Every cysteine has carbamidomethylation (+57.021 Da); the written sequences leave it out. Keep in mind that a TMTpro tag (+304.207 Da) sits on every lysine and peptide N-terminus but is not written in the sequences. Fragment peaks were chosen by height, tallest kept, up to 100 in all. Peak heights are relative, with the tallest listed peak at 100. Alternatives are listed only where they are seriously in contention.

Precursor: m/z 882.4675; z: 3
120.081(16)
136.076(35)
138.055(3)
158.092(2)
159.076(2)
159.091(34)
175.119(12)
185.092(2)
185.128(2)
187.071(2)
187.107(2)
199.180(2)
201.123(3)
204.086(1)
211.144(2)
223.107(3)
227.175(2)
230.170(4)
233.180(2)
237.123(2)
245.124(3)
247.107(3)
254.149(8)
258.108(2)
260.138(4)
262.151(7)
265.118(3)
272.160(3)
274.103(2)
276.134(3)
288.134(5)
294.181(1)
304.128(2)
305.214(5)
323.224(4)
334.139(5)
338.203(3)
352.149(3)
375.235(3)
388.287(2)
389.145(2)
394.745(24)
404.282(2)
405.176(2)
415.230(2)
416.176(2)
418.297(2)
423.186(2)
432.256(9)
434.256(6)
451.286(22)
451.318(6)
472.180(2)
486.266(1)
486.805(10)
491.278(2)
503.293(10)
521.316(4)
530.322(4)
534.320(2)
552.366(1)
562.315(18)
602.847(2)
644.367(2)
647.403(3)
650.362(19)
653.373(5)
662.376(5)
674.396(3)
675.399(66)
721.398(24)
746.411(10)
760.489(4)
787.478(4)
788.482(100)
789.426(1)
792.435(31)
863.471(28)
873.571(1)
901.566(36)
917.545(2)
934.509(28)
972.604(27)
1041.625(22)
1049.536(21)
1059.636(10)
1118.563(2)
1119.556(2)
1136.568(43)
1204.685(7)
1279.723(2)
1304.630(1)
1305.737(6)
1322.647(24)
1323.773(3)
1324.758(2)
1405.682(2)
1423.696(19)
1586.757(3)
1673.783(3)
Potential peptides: {"EGALLLASYTWSDAAAAFAGLSR": "confident"}
Calculated monoisotopic mass: 2644.3822 Da
Mass error: -0.6 ppm
Bonds covered: 22 of 22
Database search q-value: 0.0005
Source protein: L-amino-acid oxidase (IL4I1, Q96RQ9)
Species: Homo sapiens
Residues whose order the peaks leave open: none
Peaks accounted for: immonium F 120.08 | immonium Y 136.08 | y1-17 158.09 | int AS 159.08 | immonium W 159.09 | y1 175.12 | int AL 185.13 | int DA 187.07 | int LL-28 199.18 | int LS 201.12 | int LL 227.18 | int YT-28 237.12 | y2-17 245.12 | int YT-18 247.11 | int LAS-18 254.15 | int DAA 258.11 | int TW-28 260.14 | y2 262.15 | int YT 265.12 | int LAS 272.16 | int SDA 274.10 | int FAG 276.13 | int TW 288.13 | cleaved tag 305.21 | int SYT-18 334.14 | int SYT 352.15 | y3 375.24 | int WSD 389.15 | y4-17 415.23 | int ASYT 423.19 | y4 432.26 | b1 434.26 | y5-17 486.27 | b2 491.28 | y5 503.29 | a3 534.32 | b3 562.32 | a4 647.40 | y6 650.36 | b4 675.40 | y7 721.40 | a5 760.49 | b5 788.48 | y8 792.44 | y9 863.47 | a6 873.57 | b6 901.57 | y10 934.51 | b7 972.60 | b8-18 1041.63 | y11 1049.54 | b8 1059.64 | y12-18 1118.56 | y12 1136.57 | b9-18 1204.69 | y13-18 1304.63 | b10-18 1305.74 | y13 1322.65 | y14-18 1405.68 | y14 1423.70 | y15 1586.76 | y16 1673.78

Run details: This one is from Homo sapiens. Digest: trypsin. Instrument: Orbitrap Exploris 480, HCD.